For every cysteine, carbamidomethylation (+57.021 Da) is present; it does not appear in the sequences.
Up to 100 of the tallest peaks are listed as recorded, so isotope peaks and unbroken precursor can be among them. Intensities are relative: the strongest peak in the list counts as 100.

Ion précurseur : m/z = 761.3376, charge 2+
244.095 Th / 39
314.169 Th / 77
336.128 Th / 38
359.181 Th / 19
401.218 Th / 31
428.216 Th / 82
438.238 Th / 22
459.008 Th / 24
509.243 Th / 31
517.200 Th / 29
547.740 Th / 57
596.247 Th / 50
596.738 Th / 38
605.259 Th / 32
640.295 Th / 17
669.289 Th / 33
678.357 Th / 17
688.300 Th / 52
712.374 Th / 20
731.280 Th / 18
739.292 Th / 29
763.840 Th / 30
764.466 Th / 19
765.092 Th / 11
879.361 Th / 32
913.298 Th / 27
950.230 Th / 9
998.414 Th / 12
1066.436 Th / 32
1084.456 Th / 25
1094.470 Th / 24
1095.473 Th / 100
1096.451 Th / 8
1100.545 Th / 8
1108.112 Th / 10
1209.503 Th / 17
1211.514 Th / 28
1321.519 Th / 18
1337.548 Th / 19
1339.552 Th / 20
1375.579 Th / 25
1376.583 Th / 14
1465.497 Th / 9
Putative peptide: ALENPDDEEAYQK
Est. probability: 0.99
Other candidates: none
Theoretical neutral mass: 1520.6631 Da
Precursor error: -1.6 ppm
Bonds covered: 6 of 12
What each peak is: 314.169 -> b3, 428.216 -> b4, 438.238 -> y3, 547.740 -> y9 2+, 596.247 -> y10-NH3 2+, 640.295 -> b6, 669.289 -> y11 2+, 1066.436 -> b10-H2O, 1084.456 -> b10, 1094.470 -> y9, 1337.548 -> y11, 1375.579 -> b12, 1376.583 -> b12 13C

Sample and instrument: organism=Flavobacterium johnsoniae. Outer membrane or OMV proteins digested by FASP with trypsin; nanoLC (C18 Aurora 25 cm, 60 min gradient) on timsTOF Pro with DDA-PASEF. Experimental condition: medium: CYE medium. Digestion was done with trypsin. Spectrometer: timsTOF Pro.